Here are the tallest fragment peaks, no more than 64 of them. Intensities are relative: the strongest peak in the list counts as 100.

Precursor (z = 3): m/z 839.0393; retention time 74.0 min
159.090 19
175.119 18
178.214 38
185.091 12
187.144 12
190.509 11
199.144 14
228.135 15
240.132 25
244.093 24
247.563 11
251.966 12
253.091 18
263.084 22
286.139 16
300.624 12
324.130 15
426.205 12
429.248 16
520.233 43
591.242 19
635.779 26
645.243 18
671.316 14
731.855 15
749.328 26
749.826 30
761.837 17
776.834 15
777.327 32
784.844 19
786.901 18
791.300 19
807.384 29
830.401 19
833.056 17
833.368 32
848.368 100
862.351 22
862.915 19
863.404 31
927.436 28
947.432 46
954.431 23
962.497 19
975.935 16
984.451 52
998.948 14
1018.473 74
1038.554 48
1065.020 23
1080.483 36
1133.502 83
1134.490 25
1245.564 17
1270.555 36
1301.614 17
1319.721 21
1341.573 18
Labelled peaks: y1 +R (175.119) | y4 +GQC[+57.0215] (520.233) | y6 +QE (777.327) | y7 +A (848.368) | y8 +V (947.432) | y9 +A (1018.473) | y10 +D (1133.502) | y11 +H (1270.555) | y11++ (635.779) | y12 +A (1341.573) | y16++ (862.915) | y17++ +E (927.436) | y18++ +N (984.451) | b6 (791.300) | b7 +A (862.351) | b11 (1245.564) | b13++ +HD (749.328) | b14++ +A (784.844) | y14-H2O++ (761.837) | y18-NH3++ (975.935) | b5-NH3 (645.243) | a2 (263.084) | precursor-NH3+++ (833.368) | internal NE (244.093) | internal HD (253.091) | internal DAV (286.139) | internal AHD (324.130) | b13++ isotope (749.826)
Candidate peptides:
#1 C[+39.9949]FEKNEAIQAAHDAVAQEGQC[+57.0215]R, 70%
Observed mass: 2514.096 Da

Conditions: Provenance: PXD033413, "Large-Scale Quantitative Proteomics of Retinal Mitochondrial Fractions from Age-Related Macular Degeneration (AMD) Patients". Organism: Homo sapiens. Conditions of this sample: material: retinal pigment epithelium, organelle-enriched fraction; clinical group: early AMD (Minnesota Grading System stage 2). Peptides were generated by digestion with trypsin. Acquisition was done on Orbitrap Fusion Lumos.